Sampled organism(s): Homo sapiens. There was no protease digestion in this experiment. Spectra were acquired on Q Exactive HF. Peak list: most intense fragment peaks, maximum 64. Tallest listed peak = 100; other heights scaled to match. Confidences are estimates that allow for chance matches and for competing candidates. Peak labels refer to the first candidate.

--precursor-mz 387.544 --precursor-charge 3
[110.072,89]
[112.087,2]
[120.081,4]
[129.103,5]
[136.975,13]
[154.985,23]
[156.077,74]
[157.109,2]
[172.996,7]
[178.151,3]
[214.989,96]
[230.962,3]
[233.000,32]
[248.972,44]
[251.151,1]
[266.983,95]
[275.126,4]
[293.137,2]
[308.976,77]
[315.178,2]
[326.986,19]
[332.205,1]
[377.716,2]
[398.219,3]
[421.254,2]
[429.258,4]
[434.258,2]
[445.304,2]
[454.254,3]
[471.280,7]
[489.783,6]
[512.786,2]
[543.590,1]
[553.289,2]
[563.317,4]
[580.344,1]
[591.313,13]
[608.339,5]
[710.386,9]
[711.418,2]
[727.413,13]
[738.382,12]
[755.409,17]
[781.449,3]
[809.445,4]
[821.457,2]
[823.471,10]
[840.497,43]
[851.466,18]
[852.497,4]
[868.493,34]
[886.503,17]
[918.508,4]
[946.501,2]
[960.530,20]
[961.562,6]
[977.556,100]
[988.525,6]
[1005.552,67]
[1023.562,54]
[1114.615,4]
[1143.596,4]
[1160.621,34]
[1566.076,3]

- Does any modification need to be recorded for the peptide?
  No reportable modification.

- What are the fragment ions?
    156.08 y1
  293.14 y2
  553.29 y4
  315.18 b3
  471.28 b4
  608.34 b5
  755.41 b6
  868.49 b7
  1005.55 b8
  275.13 y2-H2O
  454.25 b4-NH3
  591.31 b5-NH3
  738.38 b6-NH3
  851.47 b7-NH3
  988.53 b8-NH3
  580.34 a5
  727.41 a6
  840.50 a7
  977.56 a8
  1160.62 parent
  398.22 internal-HFL
  110.07 immonium H
  112.09 immonium R-NH3
  120.08 immonium F

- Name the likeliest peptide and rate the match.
  RSARHFLHH
P(correct): 99%

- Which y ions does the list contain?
  y1, y2 and y4.

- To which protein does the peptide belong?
  Synaptic plasticity regulator PANTS (C22orf39, Q6P5X5), residues 24 to 32.